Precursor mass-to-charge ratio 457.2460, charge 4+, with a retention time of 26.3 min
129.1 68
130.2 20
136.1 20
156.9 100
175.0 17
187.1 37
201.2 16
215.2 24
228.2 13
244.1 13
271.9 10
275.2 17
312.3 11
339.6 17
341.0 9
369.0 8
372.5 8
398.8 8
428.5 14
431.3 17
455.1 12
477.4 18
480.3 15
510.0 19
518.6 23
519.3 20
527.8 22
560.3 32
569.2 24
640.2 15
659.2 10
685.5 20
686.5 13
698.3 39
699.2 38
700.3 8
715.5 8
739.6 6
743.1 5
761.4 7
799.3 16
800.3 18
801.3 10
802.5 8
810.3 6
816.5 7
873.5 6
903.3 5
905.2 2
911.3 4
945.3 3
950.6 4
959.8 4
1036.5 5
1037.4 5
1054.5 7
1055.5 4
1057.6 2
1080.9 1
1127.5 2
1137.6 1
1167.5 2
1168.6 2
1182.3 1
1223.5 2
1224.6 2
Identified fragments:
  129.1 y(1)-H2O
  698.3 b(12)++
  187.1 b(3)++
  560.3 y(5)
  215.2 a(2)
  527.8 b(9)++
  477.4 b(8)++
  431.3 y(4)
  275.2 y(2)
  244.1 b(4)++
  659.2 y(6)
  1054.5 b(9)
  873.5 y(8)
  1037.4 b(9)-NH3
  1036.5 b(9)-H2O
  1055.5 b(9) isotope
  1167.5 b(10)
First choice: NKEDHDTLTLVEGVKK [0.99]
Monoisotopic mass: 1824.9581 Da; Precursor error: -1.8 ppm; Bonds covered: 8 of 15; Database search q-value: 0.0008; Protein's organism: Mus musculus; Precursor neutral mass: 1824.955 Da

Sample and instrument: Species of origin: Mus musculus. Sample conditions: strain: Swiss; material: brain synaptic membrane fraction; time: postnatal day 15. Digestion enzyme: trypsin. Spectra were recorded on Orbitrap Fusion using HCD fragmentation. Fragment tolerance: 0.5 m/z.